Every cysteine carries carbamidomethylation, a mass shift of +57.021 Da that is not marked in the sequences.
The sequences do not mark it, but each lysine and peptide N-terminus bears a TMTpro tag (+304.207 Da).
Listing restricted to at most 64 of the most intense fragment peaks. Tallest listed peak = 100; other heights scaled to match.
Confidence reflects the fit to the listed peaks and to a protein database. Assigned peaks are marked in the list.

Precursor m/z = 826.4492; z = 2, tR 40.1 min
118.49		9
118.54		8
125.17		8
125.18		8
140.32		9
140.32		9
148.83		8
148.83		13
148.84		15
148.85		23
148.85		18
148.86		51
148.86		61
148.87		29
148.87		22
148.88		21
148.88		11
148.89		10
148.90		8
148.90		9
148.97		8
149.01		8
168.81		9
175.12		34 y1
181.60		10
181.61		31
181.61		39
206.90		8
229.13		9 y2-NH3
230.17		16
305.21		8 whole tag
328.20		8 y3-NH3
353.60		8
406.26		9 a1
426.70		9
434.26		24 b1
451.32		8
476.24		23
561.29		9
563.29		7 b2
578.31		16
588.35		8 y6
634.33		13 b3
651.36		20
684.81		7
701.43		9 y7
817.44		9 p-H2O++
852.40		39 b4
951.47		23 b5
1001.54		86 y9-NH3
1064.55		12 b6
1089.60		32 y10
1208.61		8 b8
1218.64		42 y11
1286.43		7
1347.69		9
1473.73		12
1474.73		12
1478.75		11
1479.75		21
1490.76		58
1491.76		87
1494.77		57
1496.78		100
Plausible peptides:
  EEAW[+31.9898]VIGSVVAR, strong
Chemical formula: C67[13C]7H119N17[15N]2O23; Precursor mass error: -3.8 ppm; Source protein: Trifunctional purine biosynthetic protein adenosine-3 (GART, P22102); Position in protein: 758-769; Organism: Homo sapiens; Residues whose order the peaks leave open: G7-S8, V9-A11

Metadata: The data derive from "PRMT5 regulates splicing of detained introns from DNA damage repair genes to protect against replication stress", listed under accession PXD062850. This sample is of Homo sapiens origin. The protease used was trypsin. Fragmentation was carried out by HCD, with Orbitrap Eclipse as the instrument.